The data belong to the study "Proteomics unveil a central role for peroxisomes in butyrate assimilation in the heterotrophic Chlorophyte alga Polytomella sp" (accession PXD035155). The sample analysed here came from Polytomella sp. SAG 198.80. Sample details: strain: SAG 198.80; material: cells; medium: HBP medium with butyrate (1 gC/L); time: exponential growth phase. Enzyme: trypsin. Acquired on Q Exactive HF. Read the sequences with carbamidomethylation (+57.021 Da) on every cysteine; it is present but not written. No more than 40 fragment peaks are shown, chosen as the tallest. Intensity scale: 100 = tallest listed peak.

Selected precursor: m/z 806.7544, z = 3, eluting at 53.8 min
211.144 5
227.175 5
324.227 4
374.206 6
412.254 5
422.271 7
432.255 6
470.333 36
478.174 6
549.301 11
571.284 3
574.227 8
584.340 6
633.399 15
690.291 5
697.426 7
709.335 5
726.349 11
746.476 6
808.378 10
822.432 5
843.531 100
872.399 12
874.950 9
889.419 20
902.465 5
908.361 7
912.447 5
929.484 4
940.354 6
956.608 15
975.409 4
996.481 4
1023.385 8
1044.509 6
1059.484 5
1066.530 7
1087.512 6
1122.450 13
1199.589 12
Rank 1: LLANPGCYPTCSQLPLYPLLK, confident
Modified residues: only the fixed ones
Formula: C111H176N26O30S2
Intensity explained: 70%
Source protein: Probable N-acetyl-gamma-glutamyl-phosphate reductase, chloroplastic (PPAR00522_LOCUS6612, A0A7S0URU5)
Position in protein: 175-195
Precursor neutral mass: 2417.241 Da
Stretches of unproven order: A3-N4, P5-C7, P9-T10, C11-Q13, P18-K21
Ions assigned: 211.144 = LP internal | 227.175 = b2 | 324.227 = LPL internal | 374.206 = PLY internal | 412.254 = b4 | 422.271 = y7++ | 470.333 = y4 | 478.174 = PGCY internal | 549.301 = b6-NH3 | 574.227 = PTCSQ internal | 584.340 = PLYPL internal | 633.399 = y5 | 697.426 = PLYPLL internal | 709.335 = b7-NH3 | 726.349 = b7 | 746.476 = y6 | 843.531 = y7 | 872.399 = b8-NH3 | 889.419 = b8 | 956.608 = y8 | 1087.512 = b10